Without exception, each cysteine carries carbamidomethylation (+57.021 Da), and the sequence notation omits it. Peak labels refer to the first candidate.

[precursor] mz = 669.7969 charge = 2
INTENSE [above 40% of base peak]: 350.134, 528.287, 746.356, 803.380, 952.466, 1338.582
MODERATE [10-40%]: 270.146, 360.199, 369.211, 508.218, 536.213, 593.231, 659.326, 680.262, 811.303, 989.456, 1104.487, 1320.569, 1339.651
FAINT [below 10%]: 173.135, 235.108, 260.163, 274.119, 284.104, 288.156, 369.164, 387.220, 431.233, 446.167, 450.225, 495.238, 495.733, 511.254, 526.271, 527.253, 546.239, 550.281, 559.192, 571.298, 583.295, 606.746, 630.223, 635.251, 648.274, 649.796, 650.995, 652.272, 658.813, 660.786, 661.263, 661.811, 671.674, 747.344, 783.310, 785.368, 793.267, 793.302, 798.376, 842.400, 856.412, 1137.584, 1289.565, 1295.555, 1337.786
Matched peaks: y3 +NAR 360.199, y4 +A 431.233, y5 +P 528.287, y6 +M 659.326, y7 +S 746.356, y8 +G 803.380, y9 +W 989.456, y9++ 495.238, y10 +D 1104.487, b2 +YA 235.108, b3 +D 350.134, b4 +W 536.213, b5 +G 593.231, b6 +S 680.262, b7 +M 811.303, y5-NH3 511.254, y8-H2O 785.368, b7-H2O 793.302, a4 508.218, a6 652.272, a7 783.310, prec-H2O++ 660.786, prec 1338.582, DWGS internal 446.167
Sequences that fit:
* YADWGSMPANAR (confidence 0.99)
Modifications: none
Share of listed intensity explained: 63%
Backbone bonds with an ion: 8 of 11
Protein: Uncharacterized protein (Amuc_1656, B2UM31)
Protein positions: 75-86
Protein's organism: Akkermansia muciniphila
Order taken from the database: Y1-A2, N10-R12

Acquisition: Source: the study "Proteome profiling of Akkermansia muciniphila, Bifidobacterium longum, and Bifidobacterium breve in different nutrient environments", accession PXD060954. This sample is of Akkermansia muciniphila ATCC BAA-835 origin. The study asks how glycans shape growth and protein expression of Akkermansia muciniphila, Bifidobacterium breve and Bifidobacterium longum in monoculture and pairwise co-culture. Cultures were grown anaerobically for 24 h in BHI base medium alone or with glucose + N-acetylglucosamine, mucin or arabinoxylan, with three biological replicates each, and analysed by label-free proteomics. Experimental condition: strain: ATCC BAA-835; treatment: monoculture; medium: BHI base medium; material: cell pellet; time: 24 h. The enzyme used for digestion was trypsin. What were the spectra measured on? timsTOF Pro.